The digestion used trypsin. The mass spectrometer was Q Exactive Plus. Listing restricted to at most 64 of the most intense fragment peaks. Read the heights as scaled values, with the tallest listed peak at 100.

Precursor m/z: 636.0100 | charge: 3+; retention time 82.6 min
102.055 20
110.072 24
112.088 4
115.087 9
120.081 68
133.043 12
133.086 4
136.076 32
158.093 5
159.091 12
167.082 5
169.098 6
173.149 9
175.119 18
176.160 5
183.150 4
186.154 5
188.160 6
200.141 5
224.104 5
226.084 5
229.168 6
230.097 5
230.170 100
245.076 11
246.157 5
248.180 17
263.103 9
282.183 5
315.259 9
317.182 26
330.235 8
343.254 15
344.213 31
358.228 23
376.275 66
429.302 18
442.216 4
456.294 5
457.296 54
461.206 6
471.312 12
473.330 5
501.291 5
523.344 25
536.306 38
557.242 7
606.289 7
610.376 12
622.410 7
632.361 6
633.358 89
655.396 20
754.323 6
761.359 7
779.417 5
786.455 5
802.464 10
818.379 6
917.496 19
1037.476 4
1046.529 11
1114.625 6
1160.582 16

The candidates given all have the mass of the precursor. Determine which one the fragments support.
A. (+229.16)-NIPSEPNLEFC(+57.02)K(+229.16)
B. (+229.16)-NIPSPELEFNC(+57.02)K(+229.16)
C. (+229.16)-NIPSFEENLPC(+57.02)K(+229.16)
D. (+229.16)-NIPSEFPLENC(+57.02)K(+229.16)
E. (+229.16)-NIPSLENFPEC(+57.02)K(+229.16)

Answer: C

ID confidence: 99%
Ion assignments:
mz,ion
102.055,imm E
120.081,imm F
133.043,imm C(cam)
230.170,whole tag
317.182,y3²⁺
344.213,b1
376.275,y1
429.302,a2
457.296,b2
461.206,internal-PSFE
536.306,y2
633.358,y3
917.496,b6
1046.529,b7
1160.582,b8